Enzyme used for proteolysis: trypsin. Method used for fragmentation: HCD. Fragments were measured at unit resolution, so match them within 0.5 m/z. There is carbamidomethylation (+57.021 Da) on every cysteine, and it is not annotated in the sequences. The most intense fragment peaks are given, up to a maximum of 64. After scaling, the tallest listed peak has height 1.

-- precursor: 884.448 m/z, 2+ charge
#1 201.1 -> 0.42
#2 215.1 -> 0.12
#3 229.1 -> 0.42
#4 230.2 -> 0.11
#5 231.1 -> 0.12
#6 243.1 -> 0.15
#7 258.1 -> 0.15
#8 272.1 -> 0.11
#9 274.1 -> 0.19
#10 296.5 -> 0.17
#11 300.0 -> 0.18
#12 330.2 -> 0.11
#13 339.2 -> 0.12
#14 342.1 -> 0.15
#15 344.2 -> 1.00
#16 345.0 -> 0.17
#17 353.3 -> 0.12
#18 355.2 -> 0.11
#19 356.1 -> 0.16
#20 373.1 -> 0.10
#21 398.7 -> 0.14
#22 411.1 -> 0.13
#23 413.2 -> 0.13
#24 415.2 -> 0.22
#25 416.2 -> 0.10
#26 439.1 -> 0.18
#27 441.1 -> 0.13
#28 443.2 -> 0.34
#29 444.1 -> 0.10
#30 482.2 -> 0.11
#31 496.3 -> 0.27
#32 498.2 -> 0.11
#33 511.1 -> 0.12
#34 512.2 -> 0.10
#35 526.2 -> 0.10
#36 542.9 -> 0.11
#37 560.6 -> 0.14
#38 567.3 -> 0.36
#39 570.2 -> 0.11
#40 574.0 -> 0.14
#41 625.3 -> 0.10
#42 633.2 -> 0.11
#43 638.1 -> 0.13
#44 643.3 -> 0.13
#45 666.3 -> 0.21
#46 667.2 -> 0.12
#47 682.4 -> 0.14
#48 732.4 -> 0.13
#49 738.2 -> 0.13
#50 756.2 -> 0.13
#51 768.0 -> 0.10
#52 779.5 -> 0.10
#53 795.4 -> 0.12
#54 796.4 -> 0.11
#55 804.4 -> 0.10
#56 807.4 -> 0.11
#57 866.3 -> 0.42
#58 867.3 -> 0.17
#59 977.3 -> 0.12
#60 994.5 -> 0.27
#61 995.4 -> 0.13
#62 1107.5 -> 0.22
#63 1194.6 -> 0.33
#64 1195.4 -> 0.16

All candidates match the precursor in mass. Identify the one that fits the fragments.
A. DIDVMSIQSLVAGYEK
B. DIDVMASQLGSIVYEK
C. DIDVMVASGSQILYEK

A: DIDVMSIQSLVAGYEK.

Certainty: 99%
Assigned peaks:
- a2, 201.1
- b2, 229.1
- y2-H2O, 258.1
- b3, 344.2
- a4, 415.2
- y3, 439.1
- b4, 443.2
- b4 iso1, 444.1
- y4, 496.3
- y5, 567.3
- a6, 633.2
- b6-H2O, 643.3
- y6, 666.3
- y6 iso1, 667.2
- b7-H2O, 756.2
- y7, 779.5
- y8, 866.3
- y8 iso1, 867.3
- y9, 994.5
- y9 iso1, 995.4
- y10, 1107.5
- y11, 1194.6
- y11 iso1, 1195.4